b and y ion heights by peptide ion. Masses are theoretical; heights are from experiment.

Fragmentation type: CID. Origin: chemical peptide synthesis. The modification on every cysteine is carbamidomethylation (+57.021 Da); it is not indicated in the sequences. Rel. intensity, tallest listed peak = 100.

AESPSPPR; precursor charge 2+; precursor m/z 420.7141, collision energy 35
175.119 1 y1
201.087 31 b2
228.632 2 y4²⁺
272.172 2 y2
277.158 28 y5²⁺
288.119 35 b3
320.674 100 y6²⁺
369.224 8 y3
385.172 2 b4
385.196 2 y7²⁺
456.257 5 y4
472.204 5 b5
553.309 52 y5
569.257 1 b6
640.341 54 y6
666.309 1 b7
769.384 1 y7

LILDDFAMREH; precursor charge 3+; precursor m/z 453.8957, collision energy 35
156.077 1 y1
221.114 1 y3²⁺
227.175 6 b2
285.119 1 y2
286.634 1 y4²⁺
322.153 1 y5²⁺
340.259 1 b3
395.687 1 y6²⁺
441.220 1 y3
510.714 4 y8²⁺
538.284 1 b9²⁺
567.256 100 y9²⁺
570.313 1 b5
572.261 1 y4
602.805 1 b10²⁺
623.798 5 y10²⁺
643.298 1 y5
717.382 1 b6
788.419 1 b7
790.366 1 y6
905.393 1 y7

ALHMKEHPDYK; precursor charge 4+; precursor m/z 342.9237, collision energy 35
147.113 2 y1
161.597 1 b3²⁺
185.128 3 b2
194.446 1 b5³⁺
213.105 9 y3²⁺
220.443 1 y5³⁺
227.118 1 b4²⁺
261.632 89 y4²⁺
283.146 8 b7³⁺
291.165 3 b5²⁺
306.156 1 y7³⁺
310.176 28 y2
315.497 1 b8³⁺
322.187 7 b3
330.161 2 y5²⁺
349.836 5 y8³⁺
353.840 15 b9³⁺
355.686 1 b6²⁺
395.522 80 y9³⁺
408.194 2 b10³⁺
424.216 49 b7²⁺
425.203 9 y3
433.217 100 y10³⁺
453.228 1 b4
458.730 2 y7²⁺
472.742 1 b8²⁺
522.256 5 y4
524.250 5 y8²⁺
530.256 4 b9²⁺
581.323 1 b5
592.779 1 y9²⁺
611.787 1 b10²⁺
649.322 1 y10²⁺
659.315 1 y5
710.365 1 b6
788.357 1 y6
916.452 1 y7

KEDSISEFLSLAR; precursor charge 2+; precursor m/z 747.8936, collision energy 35
246.156 2 y2
258.145 4 b2
359.240 3 y3
373.172 11 b3
395.185 1 b7²⁺
418.237 1 y7²⁺
446.272 18 y4
460.204 2 b4
518.295 1 y9²⁺
525.261 1 b9²⁺
559.356 13 y5
568.777 12 b10²⁺
573.288 12 b5
625.319 2 b11²⁺
660.320 3 b6
683.846 1 y12²⁺
706.425 30 y6
789.362 6 b7
835.467 20 y7
922.499 100 y8
936.431 4 b8
1035.583 18 y9
1049.515 8 b9
1122.615 31 y10
1136.547 7 b10
1237.642 34 y11
1249.631 2 b11
1320.668 4 b12
1366.685 31 y12

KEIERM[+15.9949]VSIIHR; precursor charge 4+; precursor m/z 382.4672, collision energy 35
142.425 1 y3³⁺
156.593 4 y2²⁺
175.119 6 y1
180.120 1 y4³⁺
186.118 1 b3²⁺
209.131 1 y5³⁺
213.135 9 y3²⁺
219.462 1 b5³⁺
242.154 1 y6³⁺
250.639 1 b4²⁺
258.145 1 b2
268.474 1 b6³⁺
269.677 2 y4²⁺
291.165 1 y7³⁺
301.497 1 b7³⁺
312.178 38 y2
313.193 9 y5²⁺
330.508 3 b8³⁺
343.199 4 y8³⁺
362.727 100 y6²⁺
368.202 3 b9³⁺
371.229 7 b3
386.213 1 y9³⁺
423.908 11 y10³⁺
425.262 21 y3
436.245 1 y7²⁺
451.583 2 b11³⁺
451.742 12 b7²⁺
466.922 21 y11³⁺
495.258 7 b8²⁺
500.271 1 b4
514.295 1 y8²⁺
538.346 8 y4
551.800 13 b9²⁺
578.816 3 y9²⁺
608.342 2 b10²⁺
625.378 3 y5
635.358 1 y10²⁺
656.373 1 b5
699.880 1 y11²⁺
724.446 1 y6
803.408 1 b6
871.482 1 y7
902.476 1 b7

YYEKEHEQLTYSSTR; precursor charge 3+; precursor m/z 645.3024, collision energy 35
276.167 1 y2
307.151 1 y5²⁺
327.134 15 b2
357.161 1 b5²⁺
357.674 1 y6²⁺
363.199 6 y3
414.217 1 y7²⁺
425.690 3 b6²⁺
450.231 28 y4
456.177 5 b3
478.246 2 y8²⁺
490.211 12 b7²⁺
542.767 2 y9²⁺
554.241 34 b8²⁺
584.271 1 b4
610.783 50 b9²⁺
611.297 50 y10²⁺
613.294 55 y5
661.307 15 b10²⁺
675.818 5 y11²⁺
713.314 2 b5
714.342 75 y6
739.865 29 y12²⁺
742.838 10 b11²⁺
786.354 9 b12²⁺
804.387 100 y13²⁺
827.426 33 y7
829.870 3 b13²⁺
850.373 16 b6
880.394 1 b14²⁺
885.918 32 y14²⁺
955.484 12 y8
979.416 9 b7
1084.527 4 y9
1107.474 2 b8
1220.558 2 b9
1221.586 2 y10
1321.606 1 b10
1350.628 1 y11
1478.723 1 y12
1484.669 1 b11

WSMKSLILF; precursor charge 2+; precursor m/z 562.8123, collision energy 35
166.086 17 y1
274.119 6 b2
279.170 51 y2
310.647 1 b5²⁺
392.254 6 y3
405.159 2 b3
423.731 10 b7²⁺
426.257 1 y7²⁺
480.273 82 b8²⁺
505.338 1 y4
533.254 5 b4
592.370 2 y5
620.286 1 b5
720.465 4 y6
733.370 11 b6
846.454 100 b7
851.506 16 y7
938.538 5 y8
959.538 91 b8

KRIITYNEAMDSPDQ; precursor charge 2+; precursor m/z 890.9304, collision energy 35
262.103 1 y2
285.203 1 b2
359.156 3 y3
398.287 1 b3
445.266 1 b7²⁺
446.188 3 y4
511.371 1 b4
545.306 1 b9²⁺
561.215 1 y5
612.419 2 b5
668.340 3 b11²⁺
692.256 1 y6
760.382 23 b13²⁺
763.293 4 y7
775.482 2 b6
817.896 100 b14²⁺
892.335 1 y8
1006.378 3 y9
1018.568 2 b8
1089.605 2 b9
1169.442 1 y10
1220.646 3 b10
1270.489 1 y11
1335.673 7 b11
1383.573 1 y12
1422.705 3 b12
1519.757 1 b13
1634.784 3 b14
1652.758 1 y14

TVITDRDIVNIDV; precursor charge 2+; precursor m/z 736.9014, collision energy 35
233.113 4 y2
314.207 2 b3
346.197 6 y3
401.209 1 b7²⁺
415.255 1 b4
457.751 1 b8²⁺
460.240 16 y4
472.264 1 y8²⁺
507.285 4 b9²⁺
530.282 1 b5
559.309 16 y5
564.306 65 b10²⁺
580.301 1 y10²⁺
620.848 74 b11²⁺
636.843 12 y11²⁺
672.393 3 y6
678.362 100 b12²⁺
686.378 3 y12²⁺
686.383 3 b6
787.420 1 y7
801.410 3 b7
914.494 45 b8
943.521 2 y8
1013.563 74 b9
1058.548 2 y9
1127.605 32 b10
1159.595 5 y10
1240.690 18 b11
1272.679 3 y11
1355.717 1 b12

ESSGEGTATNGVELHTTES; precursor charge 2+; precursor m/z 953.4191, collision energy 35
304.114 1 b3
336.140 2 y3
361.135 1 b4
437.188 5 y4
490.178 5 b5
547.199 2 b6
574.247 29 y5
594.281 9 y11²⁺
648.247 5 b7
680.323 1 y13²⁺
687.331 29 y6
708.834 4 y14²⁺
719.284 10 b8
735.329 2 b15²⁺
773.355 4 y15²⁺
801.866 48 y16²⁺
816.373 100 y7
820.332 8 b9
836.376 33 b17²⁺
845.382 41 y17²⁺
888.898 3 y18²⁺
900.898 72 b18²⁺
915.442 15 y8
934.375 10 b10
972.463 46 y9
991.396 3 b11
1086.506 50 y10
1090.465 20 b12
1187.554 79 y11
1219.507 9 b13
1258.591 58 y12
1332.591 8 b14
1359.639 15 y13
1416.660 52 y14
1469.650 8 b15
1545.703 3 y15
1570.698 5 b16
1602.724 3 y16
1671.746 3 b17
1689.756 1 y17

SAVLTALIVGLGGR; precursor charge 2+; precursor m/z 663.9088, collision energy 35
232.140 12 y2
258.145 2 b3
289.162 25 y3
371.229 3 b4
402.246 42 y4
428.274 1 y9²⁺
459.267 100 y5
472.277 3 b5
478.798 1 y10²⁺
535.340 1 y11²⁺
543.314 10 b6
558.336 40 y6
584.874 2 y12²⁺
620.393 1 y13²⁺
656.398 7 b7
671.420 22 y7
769.482 24 b8
784.504 19 y8
855.541 10 y9
868.550 63 b9
925.572 35 b10
956.589 10 y10
1038.656 26 b11
1069.673 5 y11
1095.677 21 b12
1152.699 3 b13
1168.741 1 y12

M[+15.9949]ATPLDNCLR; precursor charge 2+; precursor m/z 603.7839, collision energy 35
175.119 1 y1
219.080 26 b2
288.203 1 y2
320.127 19 b3
339.155 1 y5²⁺
417.180 1 b4
444.224 6 y7²⁺
448.234 2 y3
494.748 11 y8²⁺
530.264 2 b5
530.266 2 y9²⁺
562.277 11 y4
645.291 3 b6
677.304 6 y5
759.334 1 b7
790.388 1 y6
887.440 100 y7
919.365 1 b8
988.488 13 y8
1032.449 3 b9
1059.525 1 y9

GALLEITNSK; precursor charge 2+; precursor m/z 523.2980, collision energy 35
147.113 1 y1
234.145 7 y2
242.150 35 b3
281.663 1 y5²⁺
348.188 42 y3
355.234 29 b4
402.727 5 y7²⁺
449.235 49 y4
459.269 48 y8²⁺
484.277 31 b5
494.787 1 y9²⁺
562.320 56 y5
597.361 37 b6
691.362 100 y6
698.408 42 b7
804.446 50 y7
812.451 9 b8
899.483 3 b9
917.530 5 y8

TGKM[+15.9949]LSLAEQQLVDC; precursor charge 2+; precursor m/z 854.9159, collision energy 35
287.171 1 b3
294.075 17 y2
393.144 7 y3
434.207 2 b4
474.247 1 b9²⁺
506.228 8 y4
538.276 1 b10²⁺
547.291 17 b5
602.306 2 b11²⁺
634.286 26 y5
634.323 26 b6
658.848 7 b12²⁺
708.382 14 b13²⁺
747.407 46 b7
762.345 15 y6
765.895 100 b14²⁺
775.881 4 y13²⁺
804.392 3 y14²⁺
818.444 40 b8
891.388 14 y7
947.487 23 b9
962.425 27 y8
1075.509 31 y9
1075.545 31 b10
1162.541 14 y10
1203.604 17 b11
1275.625 4 y11
1316.688 25 b12
1415.756 40 b13
1422.660 2 y12
1530.783 4 b14